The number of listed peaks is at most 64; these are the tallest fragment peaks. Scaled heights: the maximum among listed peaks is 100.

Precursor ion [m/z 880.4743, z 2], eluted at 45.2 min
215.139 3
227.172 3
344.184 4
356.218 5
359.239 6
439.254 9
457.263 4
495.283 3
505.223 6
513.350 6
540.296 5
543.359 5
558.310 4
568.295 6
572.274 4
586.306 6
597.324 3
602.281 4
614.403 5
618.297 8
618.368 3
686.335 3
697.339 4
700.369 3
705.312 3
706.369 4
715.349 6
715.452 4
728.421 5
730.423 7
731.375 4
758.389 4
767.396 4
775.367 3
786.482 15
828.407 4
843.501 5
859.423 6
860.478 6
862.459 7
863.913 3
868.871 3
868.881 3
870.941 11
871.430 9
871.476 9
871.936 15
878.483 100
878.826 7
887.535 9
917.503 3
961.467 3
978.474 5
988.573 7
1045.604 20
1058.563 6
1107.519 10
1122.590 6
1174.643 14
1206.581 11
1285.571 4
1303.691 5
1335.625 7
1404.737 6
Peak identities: 227.172 (b2), 344.184 (int IET), 356.218 (b3), 359.239 (y3), 439.254 (b4-H2O), 457.263 (b4), 543.359 (y5), 558.310 (a5), 568.295 (b5-H2O), 586.306 (b5), 614.403 (y6), 697.339 (b6-H2O), 715.349 (b6), 715.452 (y7), 758.389 (y15-H2O 2+), 767.396 (y15 2+), 786.482 (y8), 871.476 (precursor-H2O 2+), 887.535 (y9), 988.573 (y10), 1045.604 (y11), 1174.643 (y12), 1303.691 (y13), 1404.737 (y14)
Suggested sequence: IIETEEGTTATAALALR (0.99)
Modified residues: none | Monoisotopic mass: 1758.9363 Da | Precursor mass error: -1.3 ppm | Explained intensity: 35% | Bonds covered: 12 of 16 | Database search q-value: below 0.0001 | Measured neutral mass: 1758.934 Da

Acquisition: The sample derives from Arabidopsis thaliana. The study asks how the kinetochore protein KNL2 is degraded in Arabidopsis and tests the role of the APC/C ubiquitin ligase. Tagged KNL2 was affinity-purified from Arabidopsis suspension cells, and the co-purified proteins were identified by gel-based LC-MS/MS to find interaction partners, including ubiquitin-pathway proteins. Experimental condition: extract: IgG bead affinity purification, in-gel tryptic digest. The digest was prepared with trypsin. The experiment used maXis as its mass spectrometer.